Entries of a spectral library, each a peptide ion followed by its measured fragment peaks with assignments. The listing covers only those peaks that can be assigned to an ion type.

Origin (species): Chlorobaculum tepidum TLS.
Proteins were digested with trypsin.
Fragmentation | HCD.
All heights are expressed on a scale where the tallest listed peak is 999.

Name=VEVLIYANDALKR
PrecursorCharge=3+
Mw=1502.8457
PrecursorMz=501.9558
n|MZ|abundance|annotation
1|185.165|308|int. VL-28
2|187.071|53|int. DA
3|199.180|288|int. LI-28
4|201.123|785|a2
5|213.159|301|int. VL
6|227.175|116|int. LI
7|229.118|960|b2
8|249.160|147|int. IY-28
9|277.155|91|int. IY
10|326.243|50|int. VLI
11|328.187|194|b3
12|342.202|81|int. EVL
13|394.226|92|y7^2
14|475.757|359|y8^2
15|487.335|262|y4
16|532.299|233|y9^2
17|588.840|122|y10^2
18|602.362|111|y5
19|699.382|147|y6-17
20|716.405|355|y6
21|770.415|54|y7-17
22|787.442|682|y7
23|933.478|84|y8-17
24|950.505|999|y8
25|1063.588|337|y9
Confidence in the match: 0.98